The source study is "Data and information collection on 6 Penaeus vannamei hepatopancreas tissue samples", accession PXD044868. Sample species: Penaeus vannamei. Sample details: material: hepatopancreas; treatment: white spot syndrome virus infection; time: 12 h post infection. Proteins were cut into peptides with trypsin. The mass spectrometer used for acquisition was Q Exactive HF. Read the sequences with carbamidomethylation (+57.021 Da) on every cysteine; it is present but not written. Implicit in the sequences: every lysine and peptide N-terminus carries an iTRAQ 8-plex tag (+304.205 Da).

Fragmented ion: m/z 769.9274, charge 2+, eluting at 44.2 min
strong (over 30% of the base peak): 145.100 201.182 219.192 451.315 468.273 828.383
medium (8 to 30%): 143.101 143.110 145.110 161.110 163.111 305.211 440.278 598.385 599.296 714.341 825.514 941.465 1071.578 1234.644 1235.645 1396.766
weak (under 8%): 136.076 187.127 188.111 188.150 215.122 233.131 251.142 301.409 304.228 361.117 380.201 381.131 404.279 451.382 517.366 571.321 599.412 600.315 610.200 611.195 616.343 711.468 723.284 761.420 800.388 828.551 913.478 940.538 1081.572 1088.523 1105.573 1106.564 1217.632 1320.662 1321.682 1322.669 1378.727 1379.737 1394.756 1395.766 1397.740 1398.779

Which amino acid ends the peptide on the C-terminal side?
It is lysine (K).

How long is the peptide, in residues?
Its length is 7 residues.

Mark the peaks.
mz,ion
451.32,y1
598.39,y2
711.47,y3
825.51,y4
940.54,y5
1071.58,y6
468.27,b1
714.34,b3
828.38,b4
941.47,b5
440.28,a1
571.32,a2
800.39,a4
913.48,a5
361.12,internal MDN
136.08,immonium Y
305.21,intact tag

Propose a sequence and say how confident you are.
* YMDNIFK (99%)